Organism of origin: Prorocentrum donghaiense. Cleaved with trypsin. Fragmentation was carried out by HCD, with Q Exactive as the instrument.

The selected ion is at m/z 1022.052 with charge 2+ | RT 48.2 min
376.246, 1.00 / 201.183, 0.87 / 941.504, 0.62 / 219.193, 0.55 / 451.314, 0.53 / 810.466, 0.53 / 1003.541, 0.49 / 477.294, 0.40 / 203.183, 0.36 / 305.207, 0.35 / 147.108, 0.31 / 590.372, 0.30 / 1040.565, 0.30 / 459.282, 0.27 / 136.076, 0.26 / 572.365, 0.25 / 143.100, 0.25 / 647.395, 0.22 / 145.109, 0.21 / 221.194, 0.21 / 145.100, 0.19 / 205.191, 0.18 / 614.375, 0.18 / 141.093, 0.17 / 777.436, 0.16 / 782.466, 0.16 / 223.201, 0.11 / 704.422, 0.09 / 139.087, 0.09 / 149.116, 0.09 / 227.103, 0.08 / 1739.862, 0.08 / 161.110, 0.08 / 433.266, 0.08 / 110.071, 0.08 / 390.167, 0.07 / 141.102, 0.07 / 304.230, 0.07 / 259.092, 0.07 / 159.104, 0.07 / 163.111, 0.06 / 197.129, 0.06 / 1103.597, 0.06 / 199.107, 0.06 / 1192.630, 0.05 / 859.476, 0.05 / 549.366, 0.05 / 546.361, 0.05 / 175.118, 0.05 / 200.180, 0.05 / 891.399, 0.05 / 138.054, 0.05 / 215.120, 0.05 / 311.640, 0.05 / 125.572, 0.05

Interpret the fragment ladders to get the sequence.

The neutral mass of the precursor (m/z 1022.052, 2+) is 2042.089 Da.

y series, C-terminal residue first, counted from water plus a proton (19.018):
y1 451.314: +432.296 = K(+304.21)
y2 614.375: +163.061 = Y
y3 777.436: +163.061 = Y
y5 1003.541: +226.105 = a gap that could be E + P
From the last y ion up to MH+: 1039.56 = a gap that this step does not resolve

b series | from N-terminus | start H+ (1.007):
b1 376.246: +375.239 = A with the terminal +304.21
b2 477.294: +101.048 = T
b3 590.372: +113.078 = L/I
b4 647.395: +57.023 = G
b5 810.466: +163.071 = Y
b6 941.504: +131.038 = M
b7 1040.565: +99.061 = V

That gives [iTRAQ8plex]-ATLGYMV[226.105 Da]YYK[iTRAQ8plex]; these steps do not settle the rest. Mass does not tell L from I, so L stands for either.

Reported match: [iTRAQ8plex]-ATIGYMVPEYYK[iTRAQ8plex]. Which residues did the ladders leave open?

226.105: PE, 226.095 by calculation
Total: 2042.101 Da calculated, 2042.089 Da from the precursor.

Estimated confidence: 99%
Annotation: {"136.076": "imm. Y", "199.107": "int(PE-CO)", "227.103": "int(PE)", "305.207": "intact tag", "376.246": "b1+", "451.314": "y1+", "459.282": "b2-H2O+", "477.294": "b2+", "572.365": "b3-H2O+", "590.372": "b3+", "614.375": "y2+", "647.395": "b4+", "777.436": "y3+", "782.466": "a5+", "810.466": "b5+", "941.504": "b6+", "1003.541": "y5+", "1040.565": "b7+"}